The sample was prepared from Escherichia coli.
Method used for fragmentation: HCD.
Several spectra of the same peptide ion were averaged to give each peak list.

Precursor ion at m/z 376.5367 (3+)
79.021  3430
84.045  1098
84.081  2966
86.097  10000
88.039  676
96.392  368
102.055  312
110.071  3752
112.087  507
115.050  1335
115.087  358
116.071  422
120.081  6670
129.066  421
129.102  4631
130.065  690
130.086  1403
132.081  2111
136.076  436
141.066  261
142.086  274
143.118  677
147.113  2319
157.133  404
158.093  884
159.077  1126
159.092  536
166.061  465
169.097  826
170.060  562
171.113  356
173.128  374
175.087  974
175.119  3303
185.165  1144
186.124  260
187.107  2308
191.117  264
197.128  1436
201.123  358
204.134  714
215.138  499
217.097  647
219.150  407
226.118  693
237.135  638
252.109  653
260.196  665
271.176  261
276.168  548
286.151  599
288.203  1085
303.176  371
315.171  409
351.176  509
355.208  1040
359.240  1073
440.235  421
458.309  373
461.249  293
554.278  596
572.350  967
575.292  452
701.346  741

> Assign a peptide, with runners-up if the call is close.
IVDVFNHQR
Confidence: near certain, 99%
Could also be: none close

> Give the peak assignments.
  175.119 y1
  303.176 y2
  440.235 y3
  554.278 y4
  701.346 y5
  351.176 y5^2+
  158.093 y1-NH3
  286.151 y2-NH3
  185.165 a2
  84.045 imm(Q-NH3)
  86.097 imm(L/I)
  88.039 imm(D)
  110.071 imm(H)
  112.087 imm(R-NH3)
  120.081 imm(F)

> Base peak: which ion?
mz=86.097; ion=imm(L/I); description=the immonium ion of leucine or isoleucine

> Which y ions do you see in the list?
y1, y2, y3, y4 and y5.

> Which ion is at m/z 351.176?
mz=351.176; ion=y5^2+; description=the last 5 residues (FNHQR), charge 2+